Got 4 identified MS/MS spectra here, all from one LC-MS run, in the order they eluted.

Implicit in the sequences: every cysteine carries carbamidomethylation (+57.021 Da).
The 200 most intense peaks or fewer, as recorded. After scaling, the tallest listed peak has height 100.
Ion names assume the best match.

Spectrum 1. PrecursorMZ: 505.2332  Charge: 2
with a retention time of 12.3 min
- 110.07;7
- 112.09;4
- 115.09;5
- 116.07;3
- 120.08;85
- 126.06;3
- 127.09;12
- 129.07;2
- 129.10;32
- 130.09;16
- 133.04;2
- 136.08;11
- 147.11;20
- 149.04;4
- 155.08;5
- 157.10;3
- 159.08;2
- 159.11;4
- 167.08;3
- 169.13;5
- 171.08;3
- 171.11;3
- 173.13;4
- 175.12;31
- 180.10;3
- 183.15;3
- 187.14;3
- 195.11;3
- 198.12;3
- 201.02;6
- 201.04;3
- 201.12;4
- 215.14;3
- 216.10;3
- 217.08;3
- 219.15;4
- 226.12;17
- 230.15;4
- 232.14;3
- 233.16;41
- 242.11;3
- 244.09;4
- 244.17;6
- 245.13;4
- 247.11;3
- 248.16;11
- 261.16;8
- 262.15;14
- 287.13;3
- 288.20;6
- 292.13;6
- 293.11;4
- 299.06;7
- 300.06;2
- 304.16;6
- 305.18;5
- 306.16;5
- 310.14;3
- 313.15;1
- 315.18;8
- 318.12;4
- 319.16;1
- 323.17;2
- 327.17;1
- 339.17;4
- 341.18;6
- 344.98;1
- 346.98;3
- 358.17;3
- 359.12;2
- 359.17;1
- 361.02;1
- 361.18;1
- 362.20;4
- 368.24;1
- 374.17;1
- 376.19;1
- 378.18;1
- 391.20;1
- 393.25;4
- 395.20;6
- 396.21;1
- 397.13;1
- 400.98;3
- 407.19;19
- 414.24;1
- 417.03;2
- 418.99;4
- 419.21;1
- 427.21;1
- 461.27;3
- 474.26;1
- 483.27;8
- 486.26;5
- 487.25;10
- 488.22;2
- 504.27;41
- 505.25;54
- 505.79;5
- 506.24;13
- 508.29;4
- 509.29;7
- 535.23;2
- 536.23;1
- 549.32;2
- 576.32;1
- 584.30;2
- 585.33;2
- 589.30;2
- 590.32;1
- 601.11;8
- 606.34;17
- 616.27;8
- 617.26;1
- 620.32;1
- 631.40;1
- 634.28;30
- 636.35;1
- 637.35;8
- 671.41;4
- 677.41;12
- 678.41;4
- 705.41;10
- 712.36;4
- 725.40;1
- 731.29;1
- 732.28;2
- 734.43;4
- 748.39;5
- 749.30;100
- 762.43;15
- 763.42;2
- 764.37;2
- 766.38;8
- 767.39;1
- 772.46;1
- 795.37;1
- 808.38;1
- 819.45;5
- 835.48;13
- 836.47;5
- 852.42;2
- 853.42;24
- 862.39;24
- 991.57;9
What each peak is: 175.12 (y1); 262.15 (y2); 391.20 (y3); 634.28 (y5); 749.30 (y6); 862.39 (y7); 261.16 (b2); 376.19 (b3); 245.13 (y2-NH3); 374.17 (y3-NH3); 616.27 (y5-H2O); 732.28 (y6-NH3); 358.17 (b3-H2O); 233.16 (a2); 359.12 (internal DEN); 112.09 (immonium R-NH3); 120.08 (immonium F)
Ranking: {"FLDENESR": "high, 98%"}
Bonds covered: 6 of 7
Order not fixed by the main ion series: E4-N5

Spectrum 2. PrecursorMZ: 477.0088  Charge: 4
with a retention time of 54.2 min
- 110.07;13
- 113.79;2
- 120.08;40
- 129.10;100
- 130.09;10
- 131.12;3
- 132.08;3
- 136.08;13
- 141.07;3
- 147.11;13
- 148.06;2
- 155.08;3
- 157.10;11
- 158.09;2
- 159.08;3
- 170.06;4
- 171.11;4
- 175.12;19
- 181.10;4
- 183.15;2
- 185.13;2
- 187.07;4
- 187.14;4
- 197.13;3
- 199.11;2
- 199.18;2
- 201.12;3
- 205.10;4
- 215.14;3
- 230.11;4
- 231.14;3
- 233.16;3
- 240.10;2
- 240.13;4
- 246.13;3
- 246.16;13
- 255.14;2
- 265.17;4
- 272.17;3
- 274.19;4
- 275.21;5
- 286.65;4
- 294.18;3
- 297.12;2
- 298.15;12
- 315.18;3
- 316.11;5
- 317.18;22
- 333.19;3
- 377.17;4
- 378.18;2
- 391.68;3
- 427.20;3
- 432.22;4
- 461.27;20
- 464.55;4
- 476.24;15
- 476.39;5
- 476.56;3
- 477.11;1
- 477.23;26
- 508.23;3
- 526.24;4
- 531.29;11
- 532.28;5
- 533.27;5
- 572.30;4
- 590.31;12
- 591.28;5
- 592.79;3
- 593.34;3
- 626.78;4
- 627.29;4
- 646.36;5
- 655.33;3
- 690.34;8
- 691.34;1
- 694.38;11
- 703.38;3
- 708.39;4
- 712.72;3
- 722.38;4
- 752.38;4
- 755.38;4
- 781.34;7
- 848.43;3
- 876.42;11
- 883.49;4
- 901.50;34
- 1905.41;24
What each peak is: 147.11 (y1); 275.21 (y2); 461.27 (y4); 231.14 (y4++); 590.31 (y5); 901.50 (y8); 333.19 (b3); 591.28 (b5); 690.34 (b6); 876.42 (b7); 129.10 (y1-H2O); 130.09 (y1-NH3); 572.30 (y5-H2O); 286.65 (y5-H2O++); 883.49 (y8-H2O); 315.18 (b3-H2O); 158.09 (b3-H2O++); 316.11 (internal GEE); 627.29 (internal PTLEGE); 120.08 (immonium F); 691.34 (b6 13C)
Ranking: {"KFGEEVWKPTLEGEKK": "high, 99%"}
Bonds covered: 9 of 15
Order not fixed by the main ion series: K1-G3, P9-L11, G13-E14

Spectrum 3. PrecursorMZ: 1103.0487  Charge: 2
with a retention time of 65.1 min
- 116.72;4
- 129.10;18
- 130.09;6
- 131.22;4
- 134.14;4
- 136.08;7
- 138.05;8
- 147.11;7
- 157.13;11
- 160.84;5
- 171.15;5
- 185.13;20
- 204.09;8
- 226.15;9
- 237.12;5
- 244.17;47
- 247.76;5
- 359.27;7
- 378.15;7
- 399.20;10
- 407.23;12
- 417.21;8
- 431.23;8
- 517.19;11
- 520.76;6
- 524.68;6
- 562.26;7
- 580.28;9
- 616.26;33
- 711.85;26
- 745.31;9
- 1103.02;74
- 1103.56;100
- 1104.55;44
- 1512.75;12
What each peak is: 147.11 (y1); 244.17 (y2); 407.23 (y3); 1512.75 (y13); 185.13 (b2); 417.21 (b4); 580.28 (b5); 129.10 (y1-H2O); 130.09 (y1-NH3); 226.15 (y2-H2O); 399.20 (b4-H2O); 562.26 (b5-H2O); 157.13 (a2); 136.08 (immonium Y)
Ranking: {"AIMTYLADQYGKNDTLYPK": "fairly high, 90%"}
Bonds covered: 7 of 18
Order not fixed by the main ion series: A1-I2, M3-T4, A7-L16

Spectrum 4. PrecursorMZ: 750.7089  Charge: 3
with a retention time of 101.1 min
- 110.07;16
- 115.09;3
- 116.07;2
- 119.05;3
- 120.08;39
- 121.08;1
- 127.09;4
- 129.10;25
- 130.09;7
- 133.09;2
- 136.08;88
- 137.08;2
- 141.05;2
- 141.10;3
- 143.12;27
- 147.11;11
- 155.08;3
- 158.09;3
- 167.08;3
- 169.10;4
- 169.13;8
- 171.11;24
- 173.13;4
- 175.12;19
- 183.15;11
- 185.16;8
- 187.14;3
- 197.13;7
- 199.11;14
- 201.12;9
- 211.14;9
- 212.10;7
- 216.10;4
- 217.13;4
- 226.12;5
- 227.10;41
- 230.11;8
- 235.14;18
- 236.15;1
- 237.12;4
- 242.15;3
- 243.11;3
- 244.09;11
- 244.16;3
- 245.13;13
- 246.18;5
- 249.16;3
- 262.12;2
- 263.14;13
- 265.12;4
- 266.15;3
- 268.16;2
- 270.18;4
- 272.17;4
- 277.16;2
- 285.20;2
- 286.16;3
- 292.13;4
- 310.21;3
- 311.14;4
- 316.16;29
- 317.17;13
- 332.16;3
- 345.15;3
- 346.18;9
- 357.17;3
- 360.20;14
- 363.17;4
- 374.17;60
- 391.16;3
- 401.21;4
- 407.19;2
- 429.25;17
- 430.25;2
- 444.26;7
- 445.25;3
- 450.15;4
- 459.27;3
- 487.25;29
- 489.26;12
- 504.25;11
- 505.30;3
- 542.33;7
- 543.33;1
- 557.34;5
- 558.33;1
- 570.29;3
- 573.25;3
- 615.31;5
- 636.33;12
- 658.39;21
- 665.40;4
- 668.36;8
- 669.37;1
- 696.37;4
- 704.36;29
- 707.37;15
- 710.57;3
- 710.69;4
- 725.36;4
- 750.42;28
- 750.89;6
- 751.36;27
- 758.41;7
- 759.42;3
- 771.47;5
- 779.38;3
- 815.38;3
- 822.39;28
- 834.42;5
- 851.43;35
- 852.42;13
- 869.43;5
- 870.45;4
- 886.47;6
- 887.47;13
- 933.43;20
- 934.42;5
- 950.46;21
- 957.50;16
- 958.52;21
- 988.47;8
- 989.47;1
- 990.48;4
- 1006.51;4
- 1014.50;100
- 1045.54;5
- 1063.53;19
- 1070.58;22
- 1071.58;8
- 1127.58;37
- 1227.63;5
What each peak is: 147.11 (y1); 246.18 (y2); 489.26 (y4); 636.33 (y5); 707.37 (y6); 822.39 (y7); 950.46 (y8); 1063.53 (y9); 171.11 (b2); 270.18 (b3); 129.10 (y1-H2O); 130.09 (y1-NH3); 933.43 (y8-NH3); 615.31 (b6-NH3); 1006.51 (b9-H2O); 143.12 (a2); 345.15 (internal FNT-H2O); 357.17 (internal LQD); 363.17 (internal FNT); 391.16 (internal FNE); 120.08 (immonium F); 136.08 (immonium Y); 121.08 (immonium F 13C); 137.08 (immonium Y 13C)
Ranking: {"AVVFNTYQTYLQDAFNEVK": "high, 99%"}
Bonds covered: 10 of 18
Order not fixed by the main ion series: A1-V2, F4-Y10, N16-E17

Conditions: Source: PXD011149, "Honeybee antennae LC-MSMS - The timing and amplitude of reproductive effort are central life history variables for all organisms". The origin of the sample is Apis mellifera. Peptides were produced with trypsin as the protease. Acquisition instrument: Q Exactive.